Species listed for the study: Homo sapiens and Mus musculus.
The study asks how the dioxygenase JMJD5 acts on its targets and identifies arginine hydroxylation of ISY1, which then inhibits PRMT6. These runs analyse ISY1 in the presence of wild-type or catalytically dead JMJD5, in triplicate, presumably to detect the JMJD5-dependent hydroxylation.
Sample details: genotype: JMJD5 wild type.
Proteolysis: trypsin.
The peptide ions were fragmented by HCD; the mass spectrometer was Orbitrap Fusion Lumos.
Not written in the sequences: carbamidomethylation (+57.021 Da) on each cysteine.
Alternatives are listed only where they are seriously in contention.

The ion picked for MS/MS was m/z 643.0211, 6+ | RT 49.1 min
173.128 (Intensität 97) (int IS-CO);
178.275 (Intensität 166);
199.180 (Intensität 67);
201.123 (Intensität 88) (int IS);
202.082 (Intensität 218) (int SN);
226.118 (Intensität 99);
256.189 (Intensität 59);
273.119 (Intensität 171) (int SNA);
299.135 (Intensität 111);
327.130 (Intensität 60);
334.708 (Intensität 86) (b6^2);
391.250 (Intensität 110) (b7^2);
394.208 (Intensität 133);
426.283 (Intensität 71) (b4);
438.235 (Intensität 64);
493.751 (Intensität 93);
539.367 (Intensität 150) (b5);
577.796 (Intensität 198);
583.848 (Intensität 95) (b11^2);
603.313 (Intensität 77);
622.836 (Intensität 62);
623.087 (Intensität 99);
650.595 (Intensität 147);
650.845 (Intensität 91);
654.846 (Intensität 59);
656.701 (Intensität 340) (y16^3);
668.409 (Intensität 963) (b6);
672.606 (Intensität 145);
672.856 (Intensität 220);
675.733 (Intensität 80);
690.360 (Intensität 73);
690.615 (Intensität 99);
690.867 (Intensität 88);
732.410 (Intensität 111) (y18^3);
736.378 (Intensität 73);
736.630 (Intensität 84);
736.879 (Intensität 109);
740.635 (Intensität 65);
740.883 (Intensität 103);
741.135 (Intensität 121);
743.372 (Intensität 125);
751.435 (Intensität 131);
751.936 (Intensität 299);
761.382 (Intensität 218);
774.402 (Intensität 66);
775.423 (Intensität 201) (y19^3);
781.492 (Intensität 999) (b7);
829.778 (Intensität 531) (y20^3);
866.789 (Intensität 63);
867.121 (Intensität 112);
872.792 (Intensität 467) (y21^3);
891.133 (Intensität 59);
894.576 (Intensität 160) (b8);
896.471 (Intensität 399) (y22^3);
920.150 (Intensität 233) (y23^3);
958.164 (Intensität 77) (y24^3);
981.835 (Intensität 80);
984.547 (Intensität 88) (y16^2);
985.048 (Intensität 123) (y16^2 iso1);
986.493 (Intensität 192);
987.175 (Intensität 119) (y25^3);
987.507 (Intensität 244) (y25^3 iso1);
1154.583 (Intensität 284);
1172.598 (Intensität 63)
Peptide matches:
#1 VRGLIEIISNAAEYENIPIRHHEDNLLRQLAQK, probability 0.90
Chemical formula: C169H278N52O51
Error: +1.8 ppm
Intensity explained: 58%
Order not fixed by the main ion series: V1-L4, N16-I17, P18-K33